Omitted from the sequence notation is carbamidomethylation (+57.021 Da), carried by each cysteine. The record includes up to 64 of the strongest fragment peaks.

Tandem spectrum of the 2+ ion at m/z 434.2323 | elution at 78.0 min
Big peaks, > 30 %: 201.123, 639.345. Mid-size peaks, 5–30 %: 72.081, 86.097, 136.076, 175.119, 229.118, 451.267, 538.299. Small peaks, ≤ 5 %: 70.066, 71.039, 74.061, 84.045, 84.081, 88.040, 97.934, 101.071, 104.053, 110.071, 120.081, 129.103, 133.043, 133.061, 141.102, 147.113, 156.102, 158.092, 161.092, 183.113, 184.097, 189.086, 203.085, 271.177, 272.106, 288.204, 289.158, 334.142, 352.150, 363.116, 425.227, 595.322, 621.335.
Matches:
  DITSYIR | 0.99
Chemical formula: C38H62N10O13
Precursor error: +0.3 ppm
Intensity explained: 80%
Backbone bonds with an ion: 5 of 6
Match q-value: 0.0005
Protein: Alpha-mannosidase (NEMVEDRAFT_v1g244860, A7SFA1)
Location: 496-502
Taxon: Nematostella vectensis
Order taken from the database: D1-I2
Explained peaks:
74.061 → T immonium
86.097 → L/I immonium
88.040 → a1
136.076 → Y immonium
158.092 → y1-NH3
161.092 → int(TS-CO)
175.119 → y1
189.086 → int(TS)
201.123 → a2
229.118 → b2
271.177 → y2-NH3
288.204 → y2
334.142 → int(TSY-H2O)
352.150 → int(TSY)
425.227 → precursor-H2O(2+)
451.267 → y3
538.299 → y4
621.335 → y5-H2O
639.345 → y5

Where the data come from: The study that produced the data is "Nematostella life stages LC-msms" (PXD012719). Source species: Nematostella vectensis. Digestion was done with trypsin. The instrument was Q Exactive, and the fragmentation method was HCD.